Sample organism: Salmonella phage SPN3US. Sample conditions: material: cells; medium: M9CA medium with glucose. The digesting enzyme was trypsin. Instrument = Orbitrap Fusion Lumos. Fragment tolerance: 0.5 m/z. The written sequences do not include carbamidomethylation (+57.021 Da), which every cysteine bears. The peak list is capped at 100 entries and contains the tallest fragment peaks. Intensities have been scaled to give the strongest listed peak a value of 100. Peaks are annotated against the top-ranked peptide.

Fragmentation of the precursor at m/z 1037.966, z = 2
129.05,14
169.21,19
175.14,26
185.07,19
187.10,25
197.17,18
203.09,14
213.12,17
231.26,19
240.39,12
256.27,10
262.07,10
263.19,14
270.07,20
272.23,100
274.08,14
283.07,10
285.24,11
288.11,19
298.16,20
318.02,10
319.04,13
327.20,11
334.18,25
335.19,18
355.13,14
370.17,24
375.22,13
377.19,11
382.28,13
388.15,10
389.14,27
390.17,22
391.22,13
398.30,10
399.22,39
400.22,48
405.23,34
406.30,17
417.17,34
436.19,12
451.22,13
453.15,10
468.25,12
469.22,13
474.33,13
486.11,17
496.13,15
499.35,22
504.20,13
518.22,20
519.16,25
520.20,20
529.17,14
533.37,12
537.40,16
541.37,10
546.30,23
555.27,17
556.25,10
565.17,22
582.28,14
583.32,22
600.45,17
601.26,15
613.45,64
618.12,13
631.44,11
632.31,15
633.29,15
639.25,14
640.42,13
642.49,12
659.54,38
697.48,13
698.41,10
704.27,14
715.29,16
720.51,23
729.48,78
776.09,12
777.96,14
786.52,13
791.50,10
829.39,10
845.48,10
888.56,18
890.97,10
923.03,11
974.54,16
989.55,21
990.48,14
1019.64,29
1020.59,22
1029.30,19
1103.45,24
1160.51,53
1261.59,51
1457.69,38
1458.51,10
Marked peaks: 175.14 -> y1+, 203.09 -> a2+, 213.12 -> b2-H2O+, 270.07 -> b3-H2O+, 272.23 -> y2+, 288.11 -> b3+, 382.28 -> y3-H2O+, 389.14 -> a4+, 399.22 -> b4-H2O+, 400.22 -> y3+, 417.17 -> b4+, 486.11 -> b5-H2O+, 499.35 -> y4+, 504.20 -> b5+, 613.45 -> y5+, 618.12 -> b6+, 631.44 -> y11++, 715.29 -> b7+, 729.48 -> y13++, 786.52 -> y14++, 888.56 -> y7+, 923.03 -> y17++, 989.55 -> y8+, 990.48 -> y8+ 13C, 1103.45 -> y9+, 1160.51 -> y10+, 1261.59 -> y11+, 1457.69 -> y13+, 1458.51 -> y13+ 13C
ID: (+26)-GM(ox)GESNPVTGNTCDNVKPR
P(correct): 85%
Next best: something unlisted, 15%
Mods: an acetaldehyde adduct on the N-terminus and oxidation on M2
Share of listed intensity explained: 43%
Bonds covered: 16 of 18
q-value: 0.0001
Order not fixed by the main ion series: G1-M2, C13-D14